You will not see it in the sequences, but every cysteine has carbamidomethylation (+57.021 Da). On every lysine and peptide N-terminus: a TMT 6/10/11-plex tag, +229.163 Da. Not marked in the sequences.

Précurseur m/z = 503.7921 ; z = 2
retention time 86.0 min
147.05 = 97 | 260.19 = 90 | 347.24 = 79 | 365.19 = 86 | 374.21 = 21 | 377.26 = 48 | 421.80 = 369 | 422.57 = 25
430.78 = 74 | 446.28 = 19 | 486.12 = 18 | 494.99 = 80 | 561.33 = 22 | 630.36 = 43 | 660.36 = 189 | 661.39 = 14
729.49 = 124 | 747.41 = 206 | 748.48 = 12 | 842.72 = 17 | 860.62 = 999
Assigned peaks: y1 147.05, y2 260.19, y3 347.24, b1 377.26, p-H2O 2+ 494.99, b3 561.33, y6 630.36, b4 660.36, b4 iso1 661.39, b5-H2O 729.49, b5 747.41, b5 iso1 748.48, b6 860.62
Ranking: {"FPSVSLQ": 0.99}
Modifications: only the fixed ones
Calculated mass: 1005.5698 Da
Share of listed intensity explained: 76%
Bond coverage: 5 of 6
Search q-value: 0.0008
Protein: Proline-rich protein 4 (PRR4, Q16378)
Protein positions: 107-113
Precursor neutral mass: 1005.570 Da
Peptide ends: one end was not made by the enzyme

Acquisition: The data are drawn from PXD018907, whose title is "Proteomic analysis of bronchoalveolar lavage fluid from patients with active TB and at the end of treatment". Biological source: Homo sapiens. Experimental condition: material: bronchoalveolar lavage fluid supernatant; mixed groups: active TB pretreatment and end of treatment in one TMT set; extract: albumin and IgG depleted, C18 StageTip fractionated peptides; fraction: fraction 6. Proteolysis was carried out with trypsin. Instrument and fragmentation method: Orbitrap Fusion Lumos, CID. Fragment m/z values are accurate only to about 0.5.